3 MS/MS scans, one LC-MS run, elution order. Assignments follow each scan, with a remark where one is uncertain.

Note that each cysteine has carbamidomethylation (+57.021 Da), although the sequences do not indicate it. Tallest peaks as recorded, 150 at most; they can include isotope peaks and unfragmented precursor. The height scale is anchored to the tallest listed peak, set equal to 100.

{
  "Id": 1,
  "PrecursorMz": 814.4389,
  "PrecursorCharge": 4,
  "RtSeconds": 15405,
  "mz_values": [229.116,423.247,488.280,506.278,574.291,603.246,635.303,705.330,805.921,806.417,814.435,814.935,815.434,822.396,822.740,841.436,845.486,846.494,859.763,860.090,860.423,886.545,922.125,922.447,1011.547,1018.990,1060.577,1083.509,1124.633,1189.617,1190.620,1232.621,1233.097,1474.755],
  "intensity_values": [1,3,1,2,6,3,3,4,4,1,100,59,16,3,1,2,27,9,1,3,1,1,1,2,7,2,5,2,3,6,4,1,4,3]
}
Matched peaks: 488.28 [y4], 845.49 [y7 +PFL], 423.25 [y7^2], 1060.58 [y9 +SQ], 1189.62 [y10 +E], 1474.76 [y13 +GDI], 841.44 [b9], 1011.55 [b11 +VA], 506.28 [b11^2], 1124.63 [b12 +L], 229.12 [int VE], 846.49 [y7 iso1], 1190.62 [y10 iso1]
Hits: {"IIKGAGDADVALVEIGGTVGDIESQPFLEAIR as its M+1 isotope": 0.90}
Theoretical neutral mass: 3252.7242 Da; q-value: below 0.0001

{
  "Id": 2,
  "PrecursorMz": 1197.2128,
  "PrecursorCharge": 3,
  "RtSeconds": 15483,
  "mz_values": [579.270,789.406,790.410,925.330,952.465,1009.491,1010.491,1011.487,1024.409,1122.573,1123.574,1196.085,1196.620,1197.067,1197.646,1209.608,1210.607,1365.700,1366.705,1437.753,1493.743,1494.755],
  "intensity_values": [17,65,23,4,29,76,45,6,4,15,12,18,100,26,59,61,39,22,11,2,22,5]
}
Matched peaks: 579.27 [y5], 789.41 [y7 +PI], 952.47 [y8 +Y], 1009.49 [y9 +G], 1122.57 [y10 +L], 1209.61 [y11 +S], 1365.70 [y13 +GV], 1493.74 [y15 +GA], 925.33 [b8], 1024.41 [b9 +V], 790.41 [y7 iso1], 1010.49 [y9 iso1], 1011.49 [y9 iso2], 1123.57 [y10 iso1], 1210.61 [y11 iso1], 1366.71 [y13 iso1], 1494.76 [y15 iso1]
Hits: {"STDYDDLDVDVASYAVDSYGAGVSLGYPISETSR as its M+2 isotope": 0.90}
Theoretical neutral mass: 3586.6111 Da; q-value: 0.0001

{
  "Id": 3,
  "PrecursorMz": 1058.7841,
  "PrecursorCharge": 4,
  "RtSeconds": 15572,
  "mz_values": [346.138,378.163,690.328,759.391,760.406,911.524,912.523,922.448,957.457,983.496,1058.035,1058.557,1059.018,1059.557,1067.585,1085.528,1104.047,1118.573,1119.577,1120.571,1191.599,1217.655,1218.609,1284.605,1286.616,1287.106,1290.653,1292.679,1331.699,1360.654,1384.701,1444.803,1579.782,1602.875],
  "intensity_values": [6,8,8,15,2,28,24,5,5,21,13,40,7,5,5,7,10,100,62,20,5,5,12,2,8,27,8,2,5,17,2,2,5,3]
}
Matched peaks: 759.39 [y7], 922.45 [y8 +Y], 1118.57 [y10 +PV], 1217.66 [y11 +V], 1579.78 [y14 +SQF], 983.50 [b9], 1360.65 [b12 +TFE], 378.16 [int TFE], 1119.58 [y10 iso1], 1120.57 [y10 iso2]
Hits: {"QLADEVDLVTFEFESVPAETVAFLSQFVPVYPSAESLR as its M+2 isotope": 0.60}

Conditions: The biological material was derived from Pseudomonas putida KT2440. Experimental condition: strain: PaW85 (KT2440 isogenic); material: whole cells; genotype: truA deletion; medium: M9 glucose + casamino acids; time: mid-log phase. Proteolysis: trypsin. For these measurements the instrument was LTQ Orbitrap XL.